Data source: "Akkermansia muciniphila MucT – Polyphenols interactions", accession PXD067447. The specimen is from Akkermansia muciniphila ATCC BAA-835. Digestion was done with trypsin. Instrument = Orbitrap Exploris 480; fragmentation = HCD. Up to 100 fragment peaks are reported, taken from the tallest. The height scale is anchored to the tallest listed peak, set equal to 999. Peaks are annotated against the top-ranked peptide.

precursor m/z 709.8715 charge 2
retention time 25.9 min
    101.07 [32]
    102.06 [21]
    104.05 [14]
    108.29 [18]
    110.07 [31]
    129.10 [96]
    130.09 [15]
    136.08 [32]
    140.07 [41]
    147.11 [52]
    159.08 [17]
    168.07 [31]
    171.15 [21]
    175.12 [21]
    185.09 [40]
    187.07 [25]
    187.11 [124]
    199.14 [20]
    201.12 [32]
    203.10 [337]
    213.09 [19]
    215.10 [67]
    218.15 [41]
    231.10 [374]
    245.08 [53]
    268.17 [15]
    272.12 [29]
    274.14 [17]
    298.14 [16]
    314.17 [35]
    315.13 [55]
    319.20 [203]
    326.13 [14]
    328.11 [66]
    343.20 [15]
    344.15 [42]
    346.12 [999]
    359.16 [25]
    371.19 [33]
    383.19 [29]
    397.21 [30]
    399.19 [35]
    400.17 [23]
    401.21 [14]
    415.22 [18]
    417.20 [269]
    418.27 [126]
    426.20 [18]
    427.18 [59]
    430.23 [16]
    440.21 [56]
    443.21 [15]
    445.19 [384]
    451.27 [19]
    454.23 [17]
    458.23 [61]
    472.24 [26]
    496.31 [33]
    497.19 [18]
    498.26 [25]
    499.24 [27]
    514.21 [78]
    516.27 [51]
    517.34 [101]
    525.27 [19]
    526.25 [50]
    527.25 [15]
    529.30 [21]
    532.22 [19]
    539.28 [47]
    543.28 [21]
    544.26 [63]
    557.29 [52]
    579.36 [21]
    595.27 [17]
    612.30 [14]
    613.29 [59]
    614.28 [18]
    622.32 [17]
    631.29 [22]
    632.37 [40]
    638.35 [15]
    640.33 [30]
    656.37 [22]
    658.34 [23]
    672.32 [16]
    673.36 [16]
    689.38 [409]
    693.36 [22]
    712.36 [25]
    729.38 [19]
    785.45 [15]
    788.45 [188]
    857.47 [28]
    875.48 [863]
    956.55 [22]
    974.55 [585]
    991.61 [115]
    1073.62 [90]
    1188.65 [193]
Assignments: y1 +K (147.11); y2 +A (218.15); y3 +T (319.20); y4 +V (418.27); y5 +V (517.34); y6 +D (632.37); y7 +G (689.38); y8 +V (788.45); y9 +S (875.48); y10 +V (974.55); y11 +V (1073.62); y12 +D (1188.65); b2 +TE (231.10); b3 +D (346.12); b4 +V (445.19); b5 +V (544.26); b6 +S (631.29); y1-H2O (129.10); y1-NH3 (130.09); y2-NH3 (201.12); y9-H2O (857.47); y10-H2O (956.55); b2-H2O (213.09); b3-H2O (328.11); b4-H2O (427.18); b5-H2O (526.25); b6-H2O (613.29); a2 (203.10); a4 (417.20); a5 (516.27); internal-VV-CO (171.15); internal-VS (187.11); internal-VV (199.14); internal-DV (215.10); internal-ED (245.08); internal-VGD (272.12); internal-DVV (314.17); internal-EDV-H2O (326.13); internal-EDV (344.15); internal-SVGD (359.16); internal-VGDV (371.19); internal-DVVT (415.22); internal-EDVV (443.21); imm. E (102.06)
Leading candidate: TEDVVSVGDVVTAK, 0.99
Modified residues: none
Elemental formula: C60H103N15O24
Monoisotopic mass: 1417.7300 Da
Error: -1.1 ppm
Share of listed intensity explained: 80%
Cleavages seen: 12 of 13
Protein match: Polyribonucleotide nucleotidyltransferase (pnp, B2UNA9)
Protein's organism: Akkermansia muciniphila
Neutral mass: 1417.728 Da